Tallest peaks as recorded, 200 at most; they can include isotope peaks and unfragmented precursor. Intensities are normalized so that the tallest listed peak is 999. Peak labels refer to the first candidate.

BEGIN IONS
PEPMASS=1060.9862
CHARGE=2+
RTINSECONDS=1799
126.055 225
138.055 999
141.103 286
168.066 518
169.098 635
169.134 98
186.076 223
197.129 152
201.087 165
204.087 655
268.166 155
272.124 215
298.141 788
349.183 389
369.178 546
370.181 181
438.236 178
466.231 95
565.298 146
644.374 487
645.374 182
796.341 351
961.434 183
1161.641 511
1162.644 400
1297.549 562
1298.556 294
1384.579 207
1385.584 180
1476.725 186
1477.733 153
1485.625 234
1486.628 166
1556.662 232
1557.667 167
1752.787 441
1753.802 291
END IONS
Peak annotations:
ion	m/z
y3 +SSR	349.183
y8	796.341
y13	1297.549
y14 +S	1384.579
y15 +T	1485.625
y16 +A	1556.662
y18 +PV	1752.787
b2 +PA	169.098
b3 +E	298.141
b4 +A	369.178
b5 +P	466.231
b6 +V	565.298
a2	141.103
a5	438.236
int(PV-CO)	169.134
int(PV)	197.129
int(AE)	201.087
int(APV)	268.166
int(AEA)	272.124
b4 13C	370.181
y13 13C	1298.556
y14 13C	1385.584
y15 13C	1486.628
y16 13C	1557.667
y18 13C	1753.802
Putative peptide: PAEAPVATSPTSTDSTSGDSSR (confidence 0.90)
PTMs: none; Formula: C84H137N25O39; Theoretical neutral mass: 2119.9505 Da; Mass error: +3.4 ppm; Backbone bonds with an ion: 10 of 21

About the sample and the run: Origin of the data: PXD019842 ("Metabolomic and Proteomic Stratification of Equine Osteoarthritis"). The material is from Equus caballus. The digest was prepared with trypsin. Instrument used: Q Exactive.